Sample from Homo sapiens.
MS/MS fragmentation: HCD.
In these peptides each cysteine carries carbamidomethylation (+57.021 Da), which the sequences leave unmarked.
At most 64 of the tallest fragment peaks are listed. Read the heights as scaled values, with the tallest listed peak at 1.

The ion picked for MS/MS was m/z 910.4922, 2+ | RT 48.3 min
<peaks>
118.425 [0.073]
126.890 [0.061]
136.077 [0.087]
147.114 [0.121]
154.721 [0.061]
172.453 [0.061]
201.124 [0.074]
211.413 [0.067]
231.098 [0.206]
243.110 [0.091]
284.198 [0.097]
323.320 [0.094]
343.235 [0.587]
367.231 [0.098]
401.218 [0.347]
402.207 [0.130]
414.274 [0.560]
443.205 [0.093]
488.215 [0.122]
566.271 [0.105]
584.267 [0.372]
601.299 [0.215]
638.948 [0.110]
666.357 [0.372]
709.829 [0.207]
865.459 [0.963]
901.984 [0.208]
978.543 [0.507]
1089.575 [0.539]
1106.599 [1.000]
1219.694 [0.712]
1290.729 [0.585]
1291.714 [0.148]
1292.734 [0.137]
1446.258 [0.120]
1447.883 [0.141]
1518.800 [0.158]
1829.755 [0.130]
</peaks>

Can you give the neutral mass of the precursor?
From (m/z − 1.00728) × 2 we get 1818.970 Da.

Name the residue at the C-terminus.
Lysine (K).

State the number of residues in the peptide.
Its length is 17 residues.

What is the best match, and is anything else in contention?
  LSSNQAIQIAQHDAPVK	near certain, 99%

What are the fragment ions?
y1 147.114, b2 201.124, internal-NQ 243.110, y3 343.235, y4 414.274, b6-NH3 584.267, b6 601.299, y6 666.357, y8 865.459, parent-NH3^2+ 901.984, y9 978.543, y10-NH3 1089.575, y10 1106.599, y11 1219.694, y12 1290.729